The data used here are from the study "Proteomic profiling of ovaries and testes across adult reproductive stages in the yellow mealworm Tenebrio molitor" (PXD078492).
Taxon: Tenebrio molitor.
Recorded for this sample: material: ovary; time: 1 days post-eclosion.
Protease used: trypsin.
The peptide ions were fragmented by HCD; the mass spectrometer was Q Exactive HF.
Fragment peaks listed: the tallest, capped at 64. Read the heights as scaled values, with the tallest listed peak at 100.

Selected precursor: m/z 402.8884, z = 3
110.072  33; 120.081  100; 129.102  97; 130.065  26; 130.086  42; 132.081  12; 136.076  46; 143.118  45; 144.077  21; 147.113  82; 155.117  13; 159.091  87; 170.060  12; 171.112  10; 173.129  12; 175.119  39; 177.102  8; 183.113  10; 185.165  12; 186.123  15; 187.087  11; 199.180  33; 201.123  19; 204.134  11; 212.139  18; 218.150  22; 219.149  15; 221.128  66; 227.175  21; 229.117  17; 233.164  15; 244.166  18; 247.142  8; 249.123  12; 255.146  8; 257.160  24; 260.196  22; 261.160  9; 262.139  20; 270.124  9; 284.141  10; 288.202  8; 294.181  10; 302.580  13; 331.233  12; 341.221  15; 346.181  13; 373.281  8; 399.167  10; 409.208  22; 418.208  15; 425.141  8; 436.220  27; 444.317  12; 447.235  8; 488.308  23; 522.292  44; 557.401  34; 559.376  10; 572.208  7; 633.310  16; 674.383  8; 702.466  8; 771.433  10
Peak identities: y1 +K (147.113), y2 +I (260.196), y3 +I (373.281), y4 +D (488.308), y5 +W (674.383), y6 +P (771.433), b4 (436.220), y1-H2O (129.102), y1-NH3 (130.086), b3-H2O (255.146), b4-H2O (418.208), int(PWD) (399.167), immonium Y (136.076), immonium W (159.091)
Assignment: SGKYPWDIIK (very high, 99%)
Chemical formula: C58H87N13O15
Monoisotopic mass: 1205.6445 Da
Mass error: -0.9 ppm
Matched intensity: 33%
Bond coverage: 6 of 9
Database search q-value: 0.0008
Organism: Tenebrio molitor
Order not shown by the fragments: S1-Y4